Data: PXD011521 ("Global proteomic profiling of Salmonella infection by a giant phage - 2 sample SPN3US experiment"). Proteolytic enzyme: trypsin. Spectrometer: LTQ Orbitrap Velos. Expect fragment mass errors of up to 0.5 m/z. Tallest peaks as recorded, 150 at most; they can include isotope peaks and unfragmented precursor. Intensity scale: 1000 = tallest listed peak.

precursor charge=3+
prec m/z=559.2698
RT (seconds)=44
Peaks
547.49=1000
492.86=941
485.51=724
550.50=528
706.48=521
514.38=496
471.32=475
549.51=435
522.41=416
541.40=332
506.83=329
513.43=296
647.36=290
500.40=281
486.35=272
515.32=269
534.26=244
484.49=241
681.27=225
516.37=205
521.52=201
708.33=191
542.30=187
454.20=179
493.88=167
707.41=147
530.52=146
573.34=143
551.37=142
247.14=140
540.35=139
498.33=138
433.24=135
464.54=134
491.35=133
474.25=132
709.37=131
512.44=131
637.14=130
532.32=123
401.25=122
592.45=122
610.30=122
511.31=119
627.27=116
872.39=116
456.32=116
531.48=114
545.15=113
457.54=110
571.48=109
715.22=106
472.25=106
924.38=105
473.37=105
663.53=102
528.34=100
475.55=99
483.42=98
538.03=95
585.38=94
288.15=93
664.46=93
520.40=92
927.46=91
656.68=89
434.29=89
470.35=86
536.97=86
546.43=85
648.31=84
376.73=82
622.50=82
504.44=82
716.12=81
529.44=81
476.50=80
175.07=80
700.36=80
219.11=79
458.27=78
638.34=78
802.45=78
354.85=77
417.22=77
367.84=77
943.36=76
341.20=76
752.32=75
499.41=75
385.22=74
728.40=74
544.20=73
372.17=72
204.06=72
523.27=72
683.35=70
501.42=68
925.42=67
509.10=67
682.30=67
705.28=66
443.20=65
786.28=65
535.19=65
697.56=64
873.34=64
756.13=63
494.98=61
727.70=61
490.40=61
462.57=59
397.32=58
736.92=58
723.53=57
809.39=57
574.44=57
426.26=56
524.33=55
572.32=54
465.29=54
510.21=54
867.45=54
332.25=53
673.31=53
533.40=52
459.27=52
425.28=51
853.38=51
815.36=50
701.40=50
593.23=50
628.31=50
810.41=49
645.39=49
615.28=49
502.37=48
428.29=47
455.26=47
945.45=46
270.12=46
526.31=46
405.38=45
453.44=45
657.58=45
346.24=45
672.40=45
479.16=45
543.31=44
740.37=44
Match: FVVQYATDAM[+15.9949]TTQGK (prob. 0.99)
PTMs: oxidation on M10; Theoretical neutral mass: 1674.7923 Da; Precursor mass error: -2.8 ppm; Intensity explained: 11%; Cleavages seen: 12 of 14
Peak identities: 534.26 is y5; 681.27 is y6; 708.33 is b6; 247.14 is b2; 498.33 is b9^2; 433.24 is y4; 474.25 is b4; 715.22 is y13^2; 924.38 is b8; 520.40 is y10^2; 376.73 is y7^2; 622.50 is b11^2; 752.32 is y7; 204.06 is y2; 925.42 is b8 iso1; 682.30 is y6 iso1; 535.19 is y5 iso1; 809.39 is b7; 867.45 is y8; 332.25 is y3; 346.24 is b3